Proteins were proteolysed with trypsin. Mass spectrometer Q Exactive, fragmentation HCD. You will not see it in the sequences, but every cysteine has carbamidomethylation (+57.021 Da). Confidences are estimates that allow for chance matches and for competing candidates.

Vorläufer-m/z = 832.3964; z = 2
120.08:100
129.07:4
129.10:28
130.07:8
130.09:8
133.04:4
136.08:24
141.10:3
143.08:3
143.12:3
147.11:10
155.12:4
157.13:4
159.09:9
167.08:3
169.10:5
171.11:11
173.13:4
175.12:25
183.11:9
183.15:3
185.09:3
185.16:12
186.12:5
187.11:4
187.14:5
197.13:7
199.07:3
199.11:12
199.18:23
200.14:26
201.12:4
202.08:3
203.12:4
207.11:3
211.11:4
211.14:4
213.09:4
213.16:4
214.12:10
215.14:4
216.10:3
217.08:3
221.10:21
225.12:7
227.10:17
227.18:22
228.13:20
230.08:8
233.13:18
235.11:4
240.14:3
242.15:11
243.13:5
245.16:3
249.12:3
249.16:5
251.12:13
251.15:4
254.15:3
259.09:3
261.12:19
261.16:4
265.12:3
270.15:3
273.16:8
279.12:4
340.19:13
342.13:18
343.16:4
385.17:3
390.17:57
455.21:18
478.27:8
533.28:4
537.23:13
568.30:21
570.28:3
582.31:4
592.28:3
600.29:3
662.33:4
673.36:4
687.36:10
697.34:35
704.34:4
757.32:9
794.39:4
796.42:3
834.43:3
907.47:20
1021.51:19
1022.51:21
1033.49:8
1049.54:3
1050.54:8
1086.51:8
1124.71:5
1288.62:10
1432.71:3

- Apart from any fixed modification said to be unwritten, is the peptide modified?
  No, nothing to report.

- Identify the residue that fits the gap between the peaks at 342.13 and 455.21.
  Observed 113.08, residue mass 113.08, matched to leucine or isoleucine (L/I).

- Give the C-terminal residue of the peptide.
  Alanine, i.e. A.

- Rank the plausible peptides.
  1) DPELLEPIPYEFMA (confident)

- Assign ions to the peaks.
  120.08 → immonium F
136.08 → immonium Y
185.09 → a2
213.09 → b2
221.10 → y2
340.19 → int(PEL)
342.13 → b3
390.17 → int(PYE)
455.21 → b4
537.23 → int(PYEF)
568.30 → b5
582.31 → int(PELLE)
697.34 → b6
757.32 → y6
794.39 → b7
907.47 → b8

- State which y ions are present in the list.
  y2 and y6.

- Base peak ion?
  At m/z 120.08 the ion is immonium F, which denotes the immonium ion of phenylalanine.

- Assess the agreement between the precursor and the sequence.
  The theoretical value, m/z 832.3998, yields a relative error of -4.1 ppm.

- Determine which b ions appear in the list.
  b2, b3, b4, b5, b6, b7 and b8.